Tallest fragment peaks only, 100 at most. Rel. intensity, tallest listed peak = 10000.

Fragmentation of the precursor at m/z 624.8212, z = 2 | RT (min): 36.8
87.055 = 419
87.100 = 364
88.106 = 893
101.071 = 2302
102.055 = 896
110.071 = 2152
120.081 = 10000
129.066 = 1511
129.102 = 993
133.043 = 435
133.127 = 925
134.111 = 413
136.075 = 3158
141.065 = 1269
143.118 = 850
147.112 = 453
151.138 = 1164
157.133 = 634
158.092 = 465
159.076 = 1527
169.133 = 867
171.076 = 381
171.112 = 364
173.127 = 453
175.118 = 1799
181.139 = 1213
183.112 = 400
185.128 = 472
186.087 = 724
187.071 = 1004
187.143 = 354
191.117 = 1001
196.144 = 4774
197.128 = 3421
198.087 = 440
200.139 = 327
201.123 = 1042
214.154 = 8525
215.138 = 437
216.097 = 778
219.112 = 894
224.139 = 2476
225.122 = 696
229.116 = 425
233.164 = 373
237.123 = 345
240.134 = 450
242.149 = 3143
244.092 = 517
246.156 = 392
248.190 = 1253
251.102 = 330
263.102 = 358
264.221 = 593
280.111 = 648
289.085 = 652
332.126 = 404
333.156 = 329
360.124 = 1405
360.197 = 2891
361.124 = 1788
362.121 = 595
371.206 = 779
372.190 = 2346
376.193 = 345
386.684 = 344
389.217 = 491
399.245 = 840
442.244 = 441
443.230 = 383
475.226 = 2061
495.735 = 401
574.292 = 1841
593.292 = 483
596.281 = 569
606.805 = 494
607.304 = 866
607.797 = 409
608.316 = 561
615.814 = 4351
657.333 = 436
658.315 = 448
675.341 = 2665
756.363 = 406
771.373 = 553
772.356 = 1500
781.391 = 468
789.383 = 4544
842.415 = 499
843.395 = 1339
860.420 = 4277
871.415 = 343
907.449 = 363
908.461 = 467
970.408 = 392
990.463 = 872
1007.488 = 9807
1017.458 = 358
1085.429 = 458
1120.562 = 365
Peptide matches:
1. QIFANTVDNAR, secure
Theoretical neutral mass: 1247.6258 Da
Mass error: +1.6 ppm
Intensity explained: 62%
Species: Homo sapiens
Measured neutral mass: 1247.628 Da
Residues whose order the peaks leave open: none
What each peak is:
ion	m/z
N immonium	87.055
a1+	101.071
F immonium	120.081
y1-NH3+	158.092
int(TV-CO)	173.127
y1+	175.118
int(TV-H2O)	183.112
int(AN)	186.087
int(FA-CO)	191.117
int(NT-H2O)	198.087
int(TV)	201.123
a2+	214.154
int(NT)	216.097
int(FA)	219.112
b2-H2O+	224.139
b2-NH3+	225.122
b2+	242.149
y2+	246.156
int(FAN)	333.156
y3+	360.197
b3-H2O+	371.206
b3-NH3+	372.190
y7-NH3++	386.684
b3+	389.217
b4-H2O+	442.244
b4-NH3+	443.230
y4+	475.226
y9-NH3++	495.735
b5+	574.292
precursor-H2O++	615.814
b6-H2O+	657.333
b6-NH3+	658.315
b6+	675.341
y7-H2O+	771.373
y7-NH3+	772.356
y7+	789.383
y8-H2O+	842.415
y8-NH3+	843.395
y8+	860.420
y9-NH3+	990.463
y9+	1007.488
y10+	1120.562

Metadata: Sample source (organism): Homo sapiens. The sample: strain: HCA2-hTert; material: primary fibroblasts; genotype: ATG5 knockout; treatment: heavy SILAC labeling (13C6 Arg, 13C6 Lys); time: 4 days of labeling; medium: SILAC MEM with 15% dialyzed FBS; setting: confluent quiescent culture; fraction: 3. Which fragmentation method? HCD.